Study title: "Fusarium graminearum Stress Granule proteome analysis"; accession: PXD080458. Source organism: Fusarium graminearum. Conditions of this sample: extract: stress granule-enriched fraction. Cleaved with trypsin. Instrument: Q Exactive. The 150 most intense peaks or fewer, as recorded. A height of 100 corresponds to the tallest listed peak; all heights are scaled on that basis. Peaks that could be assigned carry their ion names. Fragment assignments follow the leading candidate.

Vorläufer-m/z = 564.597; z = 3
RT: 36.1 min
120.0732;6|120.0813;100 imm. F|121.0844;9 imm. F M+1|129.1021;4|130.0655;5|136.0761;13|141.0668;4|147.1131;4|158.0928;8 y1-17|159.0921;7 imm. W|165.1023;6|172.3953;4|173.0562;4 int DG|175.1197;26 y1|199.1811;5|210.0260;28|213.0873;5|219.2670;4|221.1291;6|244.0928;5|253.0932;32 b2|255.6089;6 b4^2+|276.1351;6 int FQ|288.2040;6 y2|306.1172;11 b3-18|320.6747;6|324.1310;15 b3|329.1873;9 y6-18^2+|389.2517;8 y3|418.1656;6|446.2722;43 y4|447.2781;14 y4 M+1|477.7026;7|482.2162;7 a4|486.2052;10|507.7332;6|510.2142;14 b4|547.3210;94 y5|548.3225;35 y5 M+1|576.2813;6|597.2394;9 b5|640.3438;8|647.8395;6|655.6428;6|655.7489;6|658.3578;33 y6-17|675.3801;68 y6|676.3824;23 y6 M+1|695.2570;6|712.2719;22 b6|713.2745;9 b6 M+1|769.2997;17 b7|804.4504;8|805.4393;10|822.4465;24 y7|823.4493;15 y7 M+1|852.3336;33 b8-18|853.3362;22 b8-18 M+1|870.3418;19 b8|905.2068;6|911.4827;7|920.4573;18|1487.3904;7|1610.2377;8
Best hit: HDAWSDGTFQTGTIR
P(correct): 0.99
Formula: C73H106N22O25
Calculated monoisotopic mass: 1690.7699 Da
Backbone bonds with an ion: 13 of 14
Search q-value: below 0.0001
From protein: Secondary alcohol dehydrogenase (FUG_LOCUS431839, A0A2H3FEC7)
Residues: 146-160
Residues whose order the peaks leave open: H1-D2